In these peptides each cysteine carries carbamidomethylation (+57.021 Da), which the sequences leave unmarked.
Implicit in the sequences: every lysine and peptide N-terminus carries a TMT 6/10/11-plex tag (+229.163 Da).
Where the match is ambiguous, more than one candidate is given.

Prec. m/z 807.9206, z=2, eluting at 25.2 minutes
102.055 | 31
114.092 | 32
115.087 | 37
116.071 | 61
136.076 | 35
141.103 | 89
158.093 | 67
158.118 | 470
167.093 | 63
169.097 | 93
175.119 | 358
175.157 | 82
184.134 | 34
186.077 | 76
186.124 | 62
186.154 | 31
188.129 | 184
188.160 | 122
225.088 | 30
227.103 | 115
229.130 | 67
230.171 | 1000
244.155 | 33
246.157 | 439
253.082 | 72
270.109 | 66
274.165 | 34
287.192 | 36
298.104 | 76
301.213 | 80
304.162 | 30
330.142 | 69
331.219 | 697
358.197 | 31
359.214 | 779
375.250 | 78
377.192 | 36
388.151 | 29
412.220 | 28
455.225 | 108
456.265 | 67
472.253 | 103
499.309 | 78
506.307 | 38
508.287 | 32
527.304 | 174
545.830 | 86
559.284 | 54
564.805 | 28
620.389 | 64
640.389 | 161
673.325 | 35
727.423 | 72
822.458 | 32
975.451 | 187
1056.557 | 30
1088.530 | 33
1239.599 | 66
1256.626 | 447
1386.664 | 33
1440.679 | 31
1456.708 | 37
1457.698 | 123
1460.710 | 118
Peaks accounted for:
m/z 175.12: y1
m/z 246.16: y2
m/z 472.25: y4
m/z 559.28: y5
m/z 673.33: y6
m/z 975.45: y9
m/z 1088.53: y10
m/z 1256.63: y12
m/z 359.21: b1
m/z 456.27: b2
m/z 527.30: b3
m/z 640.39: b4
m/z 727.42: b5
m/z 1056.56: b8
m/z 158.09: y1-NH3
m/z 229.13: y2-NH3
m/z 455.23: y4-NH3
m/z 1239.60: y12-NH3
m/z 331.22: a1
m/z 499.31: a3
m/z 141.10: internal-PA-CO
m/z 169.10: internal-PA
m/z 227.10: internal-PE
m/z 330.14: internal-SQN
m/z 102.06: Imm-E
m/z 230.17: whole tag
Candidates:
1. EPAISSQNSPEAR	almost certain
Chemical formula: C64[13C]4H112N19[15N]O25; Calculated mass: 1613.8212 Da; Precursor mass error: +3.4 ppm; Bond coverage: 10 of 12; Organism: Mus musculus; Neutral mass: 1613.827 Da; Residues the ladder does not order: S6-Q7, P10-E11

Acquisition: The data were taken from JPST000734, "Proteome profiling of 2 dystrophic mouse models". The sample material stems from Mus musculus. Digestion was done with trypsin. Fragment spectra were generated by HCD and measured on Q Exactive.